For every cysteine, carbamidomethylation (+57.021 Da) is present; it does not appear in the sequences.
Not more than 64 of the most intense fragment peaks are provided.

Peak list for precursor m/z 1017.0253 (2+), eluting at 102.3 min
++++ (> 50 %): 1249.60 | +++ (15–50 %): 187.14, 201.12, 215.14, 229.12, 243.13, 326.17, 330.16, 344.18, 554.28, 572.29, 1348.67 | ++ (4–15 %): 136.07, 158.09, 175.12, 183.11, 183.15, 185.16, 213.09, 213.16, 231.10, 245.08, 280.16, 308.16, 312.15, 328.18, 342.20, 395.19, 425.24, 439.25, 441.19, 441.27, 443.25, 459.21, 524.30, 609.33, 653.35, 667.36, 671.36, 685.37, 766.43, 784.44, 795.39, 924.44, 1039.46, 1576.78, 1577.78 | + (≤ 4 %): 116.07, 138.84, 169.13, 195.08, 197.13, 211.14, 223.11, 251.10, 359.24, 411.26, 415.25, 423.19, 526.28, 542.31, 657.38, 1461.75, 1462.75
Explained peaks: 1249.60 y11, 326.17 b3-H2O, 243.13 b2, 215.14 a2, 330.16 TID internal, 229.12 ID internal, 1348.67 y12, 572.29 b5, 201.12 ID-CO internal, 344.18 b3, 554.28 b5-H2O, 924.44 y8, 175.12 y1, 183.15 PI-CO internal, 766.43 b7-H2O, 459.21 ETID internal, 213.09 ET-H2O internal, 685.37 b6, 342.20 IDI internal, 609.33 y5, 667.36 b6-H2O, 443.25 TIDI internal, 795.39 y7, 784.44 b7, 136.07 imm Y, 425.24 DIVP internal, 328.18 DIV internal, 1039.46 y9, 213.16 IV internal, 185.16 IV-CO internal, 231.10 ET internal, 1577.78 y14+i, 439.25 b4-H2O, 1576.78 y14, 312.15 TID-H2O internal, 441.27 IDIV internal, 158.09 y1-NH3, 245.08 DE internal, 1462.75 y13+i, 251.10 SY internal, 359.24 y3, 211.14 PI internal, 169.13 VP-CO internal, 1461.75 y13, 197.13 VP internal, 223.11 SY-CO internal, 657.38 a6
Match: IETIDIVPIDEGESYALR 0.99
Mods: none
Formula: C90H145N21O32
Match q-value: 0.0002
Residues whose order the peaks leave open: I1-E2, P8-I9, G12-E13, S14-Y15, A16-L17

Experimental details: Material from Brugia malayi was analysed. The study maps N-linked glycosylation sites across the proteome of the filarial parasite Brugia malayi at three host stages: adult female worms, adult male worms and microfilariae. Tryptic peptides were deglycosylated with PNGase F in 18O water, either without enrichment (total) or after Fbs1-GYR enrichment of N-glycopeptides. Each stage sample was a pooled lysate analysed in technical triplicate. Protease: trypsin. Fragment spectra were generated by HCD and measured on Q Exactive.